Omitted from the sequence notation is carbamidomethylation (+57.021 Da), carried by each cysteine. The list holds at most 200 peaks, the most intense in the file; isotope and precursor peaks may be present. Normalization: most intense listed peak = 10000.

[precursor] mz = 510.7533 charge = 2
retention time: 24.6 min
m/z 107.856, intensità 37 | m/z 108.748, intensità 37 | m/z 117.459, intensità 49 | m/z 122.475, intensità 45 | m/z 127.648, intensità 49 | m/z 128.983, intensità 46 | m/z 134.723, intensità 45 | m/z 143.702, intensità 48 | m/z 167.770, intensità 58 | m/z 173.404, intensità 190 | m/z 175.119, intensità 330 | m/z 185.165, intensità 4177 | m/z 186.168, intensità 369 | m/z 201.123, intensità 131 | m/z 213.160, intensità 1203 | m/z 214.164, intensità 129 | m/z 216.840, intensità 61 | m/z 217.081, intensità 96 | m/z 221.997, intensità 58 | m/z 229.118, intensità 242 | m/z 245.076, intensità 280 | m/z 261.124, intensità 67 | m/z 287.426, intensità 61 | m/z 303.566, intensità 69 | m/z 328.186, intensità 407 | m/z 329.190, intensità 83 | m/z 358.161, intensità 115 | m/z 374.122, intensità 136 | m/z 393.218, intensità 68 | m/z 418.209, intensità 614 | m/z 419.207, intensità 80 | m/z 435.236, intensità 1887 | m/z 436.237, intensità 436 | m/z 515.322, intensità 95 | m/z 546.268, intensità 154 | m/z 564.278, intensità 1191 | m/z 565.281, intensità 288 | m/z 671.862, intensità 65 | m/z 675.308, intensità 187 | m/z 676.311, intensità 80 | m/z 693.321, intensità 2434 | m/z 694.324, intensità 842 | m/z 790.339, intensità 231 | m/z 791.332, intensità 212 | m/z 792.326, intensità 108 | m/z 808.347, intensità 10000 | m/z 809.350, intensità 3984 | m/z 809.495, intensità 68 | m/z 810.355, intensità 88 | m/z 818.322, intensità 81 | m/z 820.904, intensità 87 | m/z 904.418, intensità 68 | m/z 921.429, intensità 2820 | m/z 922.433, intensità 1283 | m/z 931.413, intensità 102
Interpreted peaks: 175.119 (y1 +R), 435.236 (y3 +PY), 564.278 (y4 +Q[+0.9840]), 693.321 (y5 +E), 808.347 (y6 +D), 921.429 (y7 +L), 213.160 (b2 +VL), 328.186 (b3 +D), 418.209 (y3-NH3), 546.268 (y4-H2O), 675.308 (y5-H2O), 790.339 (y6-H2O), 185.165 (a2), 201.123 (int LD-CO), 217.081 (int DE-CO), 229.118 (int LD), 245.076 (int DE), 261.124 (int PY), 358.161 (int LDE), 374.122 (int DEQ[+0.9840]), 186.168 (a2+i), 214.164 (b2+i), 329.190 (b3+i), 436.237 (y3+i), 565.281 (y4+i), 676.311 (y5-H2O+i), 694.324 (y5+i), 809.350 (y6+i), 810.355 (y6+2i), 922.433 (y7+i)
Best hit: VLDEQ[+0.9840]PYR (99%)
Modified residues: deamidation on Q5
Elemental formula: C45H69N11O16
Calculated monoisotopic mass: 1019.4924 Da
Source protein: NAD-specific glutamate dehydrogenase (gdhB, A0A0D8FYP6)
Residues: 573-580
Order taken from the database: P6-Y7

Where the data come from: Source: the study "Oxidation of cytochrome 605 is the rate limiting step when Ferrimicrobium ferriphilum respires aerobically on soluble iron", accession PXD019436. The sample is from Ferrimicrobium acidiphilum DSM 19497. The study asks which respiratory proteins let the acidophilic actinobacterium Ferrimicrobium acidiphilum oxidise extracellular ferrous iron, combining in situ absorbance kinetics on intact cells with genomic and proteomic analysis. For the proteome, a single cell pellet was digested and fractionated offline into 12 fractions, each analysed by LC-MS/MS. Experimental condition: strain: DSM 19497; material: cells. The enzyme used for digestion was trypsin. Acquisition details: instrument Orbitrap Fusion, fragmentation HCD.